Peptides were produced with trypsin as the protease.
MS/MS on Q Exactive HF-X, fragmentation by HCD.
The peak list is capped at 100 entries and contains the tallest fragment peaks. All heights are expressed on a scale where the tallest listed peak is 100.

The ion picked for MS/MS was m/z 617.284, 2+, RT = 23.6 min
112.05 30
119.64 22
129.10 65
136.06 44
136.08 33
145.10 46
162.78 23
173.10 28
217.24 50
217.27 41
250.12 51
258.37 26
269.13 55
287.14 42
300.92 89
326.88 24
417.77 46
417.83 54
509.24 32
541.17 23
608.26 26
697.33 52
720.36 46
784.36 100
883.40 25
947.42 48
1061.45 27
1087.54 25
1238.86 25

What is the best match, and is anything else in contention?
ATNYSSTTM(ox)NK
Confidence: very strong, 99%

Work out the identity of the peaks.
y1-H2O at 129.10, immonium Y at 136.08, a2 at 145.10, b2 at 173.10, b3-H2O at 269.13, b3 at 287.14, y4 at 509.24, y6 at 697.33, y7-CH4SO at 720.36, y7 at 784.36, y8 at 947.42

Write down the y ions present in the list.
y4, y6, y7 and y8.

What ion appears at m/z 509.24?
The peak at m/z 509.24 is assigned to y4, which represents the last 4 residues (TMNK), charge 1+.

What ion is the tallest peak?
Peak m/z 784.36 -> y7: the last 7 residues (SSTTMNK), charge 1+.